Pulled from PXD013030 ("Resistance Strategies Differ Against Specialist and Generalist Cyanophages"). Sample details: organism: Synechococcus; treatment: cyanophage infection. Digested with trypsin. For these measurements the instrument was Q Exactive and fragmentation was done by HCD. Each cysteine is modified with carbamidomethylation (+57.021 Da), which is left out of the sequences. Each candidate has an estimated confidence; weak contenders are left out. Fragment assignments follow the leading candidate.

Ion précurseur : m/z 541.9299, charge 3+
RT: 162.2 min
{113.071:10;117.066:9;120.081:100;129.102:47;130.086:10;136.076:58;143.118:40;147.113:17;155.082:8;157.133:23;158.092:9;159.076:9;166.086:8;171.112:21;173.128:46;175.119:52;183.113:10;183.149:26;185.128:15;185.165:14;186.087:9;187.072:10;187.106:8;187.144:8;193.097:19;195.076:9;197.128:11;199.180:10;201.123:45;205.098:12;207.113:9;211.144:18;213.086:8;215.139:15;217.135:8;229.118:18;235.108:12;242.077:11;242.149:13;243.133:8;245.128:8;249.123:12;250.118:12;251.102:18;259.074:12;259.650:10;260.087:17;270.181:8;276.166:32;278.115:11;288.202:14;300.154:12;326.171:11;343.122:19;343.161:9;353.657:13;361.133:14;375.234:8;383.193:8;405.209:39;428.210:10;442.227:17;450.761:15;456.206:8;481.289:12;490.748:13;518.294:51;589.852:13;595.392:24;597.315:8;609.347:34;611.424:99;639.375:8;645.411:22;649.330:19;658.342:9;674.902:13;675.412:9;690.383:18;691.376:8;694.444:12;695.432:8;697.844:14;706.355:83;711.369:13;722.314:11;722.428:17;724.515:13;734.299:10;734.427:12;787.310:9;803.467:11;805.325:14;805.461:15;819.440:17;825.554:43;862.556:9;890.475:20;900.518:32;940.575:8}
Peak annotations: y1 = 175.119; y2 = 276.166; y3 = 405.209; y4 = 518.294; y4++ = 259.650; y5 = 649.330; y6 = 706.355; y7 = 819.440; y8 = 890.475; b2 = 187.072; b7 = 734.299; y1-NH3 = 158.092; a2 = 159.076; internal GIA = 242.149
Potential peptides:
  AN[+0.9840]ETM[+15.9949]GIALGMIETR: 95%
Modifications: deamidation on N2 and oxidation on M5
Chemical formula: C66H114N18O25S2
Matched intensity: 20%
Residues whose order the peaks leave open: A1-N2, E3-I7